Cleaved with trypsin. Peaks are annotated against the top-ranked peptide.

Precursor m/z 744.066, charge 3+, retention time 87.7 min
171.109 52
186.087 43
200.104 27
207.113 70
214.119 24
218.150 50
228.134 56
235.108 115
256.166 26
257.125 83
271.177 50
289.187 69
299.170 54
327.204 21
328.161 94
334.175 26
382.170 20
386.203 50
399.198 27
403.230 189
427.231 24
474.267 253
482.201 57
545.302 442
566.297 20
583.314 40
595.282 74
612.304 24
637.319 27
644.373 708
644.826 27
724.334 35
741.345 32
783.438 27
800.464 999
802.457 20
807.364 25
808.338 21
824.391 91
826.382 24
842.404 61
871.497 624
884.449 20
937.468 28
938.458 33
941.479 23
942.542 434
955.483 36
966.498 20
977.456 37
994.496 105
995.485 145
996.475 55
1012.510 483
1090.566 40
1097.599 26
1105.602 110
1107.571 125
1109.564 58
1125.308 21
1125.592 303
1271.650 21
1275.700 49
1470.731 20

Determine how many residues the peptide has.
Peptide length = 24 residues.

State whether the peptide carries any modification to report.
No modification to report.

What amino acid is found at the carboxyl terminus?
K (lysine).

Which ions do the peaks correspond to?
218.150 (y2) | 289.187 (y3) | 403.230 (y4) | 474.267 (y5) | 545.302 (y6) | 644.373 (y7) | 800.464 (y9) | 871.497 (y10) | 942.542 (y11) | 1105.602 (y12) | 1275.700 (y14) | 214.119 (b3) | 328.161 (b4) | 612.304 (b7) | 741.345 (b8) | 842.404 (b9) | 955.483 (b10) | 1012.510 (b11) | 1125.592 (b12) | 271.177 (y3-H2O) | 386.203 (y4-NH3) | 783.438 (y9-NH3) | 482.201 (b6-NH3) | 595.282 (b7-NH3) | 724.334 (b8-NH3) | 824.391 (b9-H2O) | 937.468 (b10-H2O) | 938.458 (b10-NH3) | 994.496 (b11-H2O) | 995.485 (b11-NH3) | 1107.571 (b12-H2O) | 1470.731 (b16-NH3) | 1097.599 (a12) | 186.087 (int. AN) | 200.104 (int. AAG) | 207.113 (int. YA-CO) | 228.134 (int. AGV) | 235.108 (int. YA) | 256.166 (int. GVV) | 257.125 (int. AAN) | 299.170 (int. AAGV) | 327.204 (int. AGVV) | 334.175 (int. GLY) | 399.198 (int. NNGL)

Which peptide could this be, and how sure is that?
AAANNGLETIGLYAAGVVAANAAK
Estimated confidence: 99%
Not ruled out: none in contention

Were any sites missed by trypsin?
The peptide contains none.

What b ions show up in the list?
b3, b4, b7, b8, b9, b10, b11 and b12.

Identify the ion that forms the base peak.
m/z 800.464, ion y9, the last 9 residues (GVVAANAAK), charge 1+.

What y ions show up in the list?
y2, y3, y4, y5, y6, y7, y9, y10, y11, y12 and y14.